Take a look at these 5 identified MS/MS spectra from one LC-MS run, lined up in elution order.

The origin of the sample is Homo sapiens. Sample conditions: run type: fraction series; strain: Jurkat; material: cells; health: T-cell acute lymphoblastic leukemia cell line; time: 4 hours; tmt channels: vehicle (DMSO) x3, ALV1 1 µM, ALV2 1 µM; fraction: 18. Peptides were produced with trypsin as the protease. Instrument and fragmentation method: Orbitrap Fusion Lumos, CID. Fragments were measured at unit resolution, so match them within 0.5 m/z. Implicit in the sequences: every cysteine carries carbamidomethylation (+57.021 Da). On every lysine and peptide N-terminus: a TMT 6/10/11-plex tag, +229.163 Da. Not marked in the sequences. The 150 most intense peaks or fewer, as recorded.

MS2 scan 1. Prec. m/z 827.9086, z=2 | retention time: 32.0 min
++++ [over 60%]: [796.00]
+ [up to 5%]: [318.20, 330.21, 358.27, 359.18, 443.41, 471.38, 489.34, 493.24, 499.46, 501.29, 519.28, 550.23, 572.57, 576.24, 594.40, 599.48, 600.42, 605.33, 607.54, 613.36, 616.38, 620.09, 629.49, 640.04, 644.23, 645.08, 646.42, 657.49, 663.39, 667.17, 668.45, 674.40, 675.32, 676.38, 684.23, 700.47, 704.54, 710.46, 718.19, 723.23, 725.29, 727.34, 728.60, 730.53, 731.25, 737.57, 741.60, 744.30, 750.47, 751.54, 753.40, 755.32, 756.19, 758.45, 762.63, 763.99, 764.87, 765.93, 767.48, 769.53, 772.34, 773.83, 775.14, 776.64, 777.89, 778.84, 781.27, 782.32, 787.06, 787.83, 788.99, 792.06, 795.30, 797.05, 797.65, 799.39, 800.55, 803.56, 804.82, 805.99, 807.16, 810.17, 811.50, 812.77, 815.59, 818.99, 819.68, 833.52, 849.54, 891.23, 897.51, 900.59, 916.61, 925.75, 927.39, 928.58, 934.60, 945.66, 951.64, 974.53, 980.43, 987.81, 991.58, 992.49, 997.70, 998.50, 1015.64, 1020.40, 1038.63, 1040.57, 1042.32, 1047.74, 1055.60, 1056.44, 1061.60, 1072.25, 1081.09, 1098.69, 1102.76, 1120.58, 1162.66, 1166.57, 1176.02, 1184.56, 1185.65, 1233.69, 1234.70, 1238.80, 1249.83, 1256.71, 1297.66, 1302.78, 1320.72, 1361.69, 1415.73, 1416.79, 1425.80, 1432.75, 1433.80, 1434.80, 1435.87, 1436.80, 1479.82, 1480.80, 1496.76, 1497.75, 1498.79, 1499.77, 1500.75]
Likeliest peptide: QIEGTGISM(ox)SACR
ID confidence: very likely
Also possible: none
Formula: C63[13C]4H116N19[15N]O24S2
Fragment annotation: [(600.42, "b3"), (818.99, "prec-H2O++"), (1055.60, "y10"), (1056.44, "y10 iso1")]

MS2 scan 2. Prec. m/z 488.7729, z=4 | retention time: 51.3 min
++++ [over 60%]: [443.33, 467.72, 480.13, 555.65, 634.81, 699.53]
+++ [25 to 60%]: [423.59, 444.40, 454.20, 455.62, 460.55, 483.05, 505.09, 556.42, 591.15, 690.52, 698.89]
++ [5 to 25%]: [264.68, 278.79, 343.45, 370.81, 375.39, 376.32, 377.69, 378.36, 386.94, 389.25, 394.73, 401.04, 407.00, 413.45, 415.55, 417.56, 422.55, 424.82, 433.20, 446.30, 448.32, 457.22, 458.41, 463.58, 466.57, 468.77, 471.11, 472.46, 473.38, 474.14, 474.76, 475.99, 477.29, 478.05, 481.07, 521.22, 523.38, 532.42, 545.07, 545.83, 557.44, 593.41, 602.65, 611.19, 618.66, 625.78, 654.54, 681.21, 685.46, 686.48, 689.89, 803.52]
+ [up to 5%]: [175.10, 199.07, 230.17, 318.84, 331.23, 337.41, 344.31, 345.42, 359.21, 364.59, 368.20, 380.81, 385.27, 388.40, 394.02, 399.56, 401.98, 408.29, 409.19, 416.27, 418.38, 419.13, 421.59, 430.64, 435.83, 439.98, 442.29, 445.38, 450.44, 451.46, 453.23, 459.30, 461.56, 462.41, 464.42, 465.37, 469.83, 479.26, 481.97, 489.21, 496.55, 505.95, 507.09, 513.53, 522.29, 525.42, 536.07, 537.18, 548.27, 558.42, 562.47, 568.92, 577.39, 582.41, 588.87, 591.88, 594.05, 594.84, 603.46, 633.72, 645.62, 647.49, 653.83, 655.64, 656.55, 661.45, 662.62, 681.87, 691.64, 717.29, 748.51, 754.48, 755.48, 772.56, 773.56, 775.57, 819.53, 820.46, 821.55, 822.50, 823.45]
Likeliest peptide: NVIESATVCHLRPAR
ID confidence: near certain
Also possible: none
Formula: C80[13C]4H143N26[15N]O24S
Protein match: E3 ubiquitin-protein ligase SHPRH (SHPRH, Q149N8)
Fragment annotation: [(175.10, "y1"), (343.45, "y3 or b4++"), (370.81, "y9+++"), (423.59, "y11+++"), (443.33, "b2"), (444.40, "b2 iso1"), (455.62, "y7++"), (466.57, "y12+++"), (505.09, "y8++"), (555.65, "y9++"), (591.15, "y10++"), (593.41, "b9-H2O++ or b14+++"), (602.65, "b9++"), (634.81, "y11++"), (685.46, "b4"), (686.48, "b4 iso1"), (698.89, "y12++")]

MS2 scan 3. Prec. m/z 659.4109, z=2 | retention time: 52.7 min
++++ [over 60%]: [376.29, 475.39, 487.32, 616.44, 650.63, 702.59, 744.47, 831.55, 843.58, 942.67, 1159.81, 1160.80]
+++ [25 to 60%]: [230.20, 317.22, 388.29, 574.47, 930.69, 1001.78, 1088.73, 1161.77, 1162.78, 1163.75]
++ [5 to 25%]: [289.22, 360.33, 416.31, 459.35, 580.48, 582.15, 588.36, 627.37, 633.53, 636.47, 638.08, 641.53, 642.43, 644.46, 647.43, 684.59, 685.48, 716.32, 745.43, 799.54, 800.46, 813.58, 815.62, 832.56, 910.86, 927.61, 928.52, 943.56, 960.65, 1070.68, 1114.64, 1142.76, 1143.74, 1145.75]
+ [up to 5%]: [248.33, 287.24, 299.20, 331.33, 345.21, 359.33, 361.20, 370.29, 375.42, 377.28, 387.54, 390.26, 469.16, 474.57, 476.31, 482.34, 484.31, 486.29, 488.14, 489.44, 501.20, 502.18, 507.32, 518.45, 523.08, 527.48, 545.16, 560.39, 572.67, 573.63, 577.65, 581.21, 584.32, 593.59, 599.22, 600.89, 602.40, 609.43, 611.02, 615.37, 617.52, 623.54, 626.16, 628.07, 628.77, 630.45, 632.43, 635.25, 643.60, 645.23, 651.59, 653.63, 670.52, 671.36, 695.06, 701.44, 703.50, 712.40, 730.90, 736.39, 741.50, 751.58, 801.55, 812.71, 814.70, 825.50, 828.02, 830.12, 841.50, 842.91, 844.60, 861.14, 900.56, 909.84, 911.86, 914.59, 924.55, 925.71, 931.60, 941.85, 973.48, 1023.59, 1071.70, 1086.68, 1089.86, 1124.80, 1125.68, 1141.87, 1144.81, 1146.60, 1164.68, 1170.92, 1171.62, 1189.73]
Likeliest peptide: SAVEQVVK
ID confidence: near certain
Also possible: none
Formula: C53[13C]8H106N12[15N]2O17
Protein match: E3 ubiquitin-protein ligase BRE1A (RNF20, Q5VTR2)
Fragment annotation: [(289.22, "a1"), (317.22, "b1"), (359.33, "y1-NH3"), (360.33, "a2"), (370.29, "b2-H2O"), (376.29, "y1"), (377.28, "y1 iso1"), (388.29, "b2"), (459.35, "a3"), (475.39, "y2"), (476.31, "y2 iso1"), (487.32, "b3"), (488.14, "b3 iso1"), (574.47, "y3"), (588.36, "a4"), (616.44, "b4"), (617.52, "b4 iso1"), (650.63, "prec-H2O++"), (685.48, "y4-NH3"), (702.59, "y4"), (703.50, "y4 iso1"), (744.47, "b5"), (745.43, "b5 iso1"), (813.58, "y5-H2O"), (814.70, "y5-H2O iso1"), (831.55, "y5"), (832.56, "y5 iso1"), (843.58, "b6"), (844.60, "b6 iso1"), (924.55, "b7-H2O"), (930.69, "y6"), (931.60, "y6 iso1"), (942.67, "b7"), (943.56, "b7 iso1"), (1001.78, "y7")]

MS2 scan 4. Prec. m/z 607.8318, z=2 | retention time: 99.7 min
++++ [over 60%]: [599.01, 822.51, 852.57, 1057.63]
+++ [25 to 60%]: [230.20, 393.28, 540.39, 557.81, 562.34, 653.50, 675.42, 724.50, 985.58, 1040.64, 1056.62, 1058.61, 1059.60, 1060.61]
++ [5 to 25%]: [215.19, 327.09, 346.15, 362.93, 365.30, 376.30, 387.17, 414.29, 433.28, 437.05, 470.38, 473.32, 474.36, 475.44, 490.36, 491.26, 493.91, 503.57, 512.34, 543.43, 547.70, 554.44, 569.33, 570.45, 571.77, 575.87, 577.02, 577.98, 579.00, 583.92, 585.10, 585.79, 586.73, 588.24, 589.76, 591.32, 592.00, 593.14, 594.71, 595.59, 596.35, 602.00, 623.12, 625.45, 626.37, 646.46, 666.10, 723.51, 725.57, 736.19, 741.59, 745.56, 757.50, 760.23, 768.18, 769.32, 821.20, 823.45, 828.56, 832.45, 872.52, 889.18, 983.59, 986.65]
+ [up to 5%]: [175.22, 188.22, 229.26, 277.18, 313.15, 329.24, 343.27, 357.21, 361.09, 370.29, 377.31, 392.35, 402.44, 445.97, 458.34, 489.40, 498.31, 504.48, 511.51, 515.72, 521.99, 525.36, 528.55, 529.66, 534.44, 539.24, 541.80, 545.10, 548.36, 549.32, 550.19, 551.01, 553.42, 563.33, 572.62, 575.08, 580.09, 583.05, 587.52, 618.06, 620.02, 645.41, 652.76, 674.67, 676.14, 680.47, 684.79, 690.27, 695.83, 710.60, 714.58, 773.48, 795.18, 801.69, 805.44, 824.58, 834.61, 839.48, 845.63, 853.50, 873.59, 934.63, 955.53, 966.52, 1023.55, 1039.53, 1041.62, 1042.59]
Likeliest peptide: YFLAQMGR
ID confidence: near certain
Also possible: none
Formula: C53[13C]4H88N13[15N]O13S
Protein match: Leucine-rich repeat-containing protein 14 (LRRC14, Q15048)
Fragment annotation: [(175.22, "y1"), (215.19, "y2-NH3"), (346.15, "y3-NH3"), (365.30, "a1"), (393.28, "b1"), (512.34, "a2"), (540.39, "b2"), (562.34, "y5"), (563.33, "y5 iso1"), (599.01, "prec-H2O++"), (625.45, "a3"), (653.50, "b3"), (675.42, "y6"), (724.50, "b4"), (725.57, "b4 iso1"), (805.44, "y7-NH3"), (822.51, "y7"), (823.45, "y7 iso1"), (852.57, "b5"), (853.50, "b5 iso1"), (966.52, "b6-NH3"), (983.59, "b6"), (1023.55, "b7-NH3"), (1040.64, "b7"), (1041.62, "b7 iso1")]

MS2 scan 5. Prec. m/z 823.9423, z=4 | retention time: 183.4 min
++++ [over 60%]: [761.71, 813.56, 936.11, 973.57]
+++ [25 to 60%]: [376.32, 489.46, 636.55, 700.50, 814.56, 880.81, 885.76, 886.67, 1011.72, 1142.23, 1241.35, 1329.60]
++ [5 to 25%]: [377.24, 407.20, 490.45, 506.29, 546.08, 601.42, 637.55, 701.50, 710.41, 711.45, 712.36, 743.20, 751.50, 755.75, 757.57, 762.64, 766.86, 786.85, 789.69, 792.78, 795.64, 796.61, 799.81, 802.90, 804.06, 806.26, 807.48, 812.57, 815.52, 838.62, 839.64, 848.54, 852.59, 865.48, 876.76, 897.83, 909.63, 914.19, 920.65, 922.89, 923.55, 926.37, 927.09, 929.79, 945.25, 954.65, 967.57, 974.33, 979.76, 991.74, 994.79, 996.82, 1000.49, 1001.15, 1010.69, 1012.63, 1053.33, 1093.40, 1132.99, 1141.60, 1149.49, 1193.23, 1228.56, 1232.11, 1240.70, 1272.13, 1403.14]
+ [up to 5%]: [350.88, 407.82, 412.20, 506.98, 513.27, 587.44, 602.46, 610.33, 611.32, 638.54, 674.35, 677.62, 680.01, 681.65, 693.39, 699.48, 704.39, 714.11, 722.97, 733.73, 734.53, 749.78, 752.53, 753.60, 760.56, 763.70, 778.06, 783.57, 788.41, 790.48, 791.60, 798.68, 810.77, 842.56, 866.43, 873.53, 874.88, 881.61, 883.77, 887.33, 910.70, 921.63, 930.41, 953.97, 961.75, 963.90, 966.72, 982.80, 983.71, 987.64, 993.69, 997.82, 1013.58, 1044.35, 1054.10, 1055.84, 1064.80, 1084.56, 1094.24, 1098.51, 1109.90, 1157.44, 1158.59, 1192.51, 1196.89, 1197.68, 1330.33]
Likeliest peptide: ANGEVLPTPGQETPTPIHDLSASDFLK
ID confidence: near certain
Also possible: none
Formula: C141[13C]8H236N34[15N]2O47
Protein match: LysM and putative peptidoglycan-binding domain-containing protein 1 (LYSMD1, Q96S90)
Fragment annotation: [(376.32, "y1"), (377.24, "y1 iso1"), (489.46, "y2"), (490.45, "y2 iso1"), (601.42, "b4"), (602.46, "b4 iso1"), (636.55, "y3"), (637.55, "y3 iso1"), (700.50, "b5"), (701.50, "b5 iso1"), (751.50, "y4"), (752.53, "y4 iso1"), (761.71, "y19+++"), (813.56, "b6"), (814.56, "b6 iso1"), (838.62, "y5"), (839.64, "y5 iso1"), (865.48, "y22+++"), (876.76, "y14-H2O++"), (885.76, "y14++"), (909.63, "y6"), (936.11, "y15++"), (993.69, "b8-H2O"), (1011.72, "b8"), (1012.63, "b8 iso1"), (1093.40, "y18++"), (1141.60, "y19++"), (1149.49, "b20++"), (1228.56, "b22++"), (1240.70, "y21++"), (1329.60, "b24++")]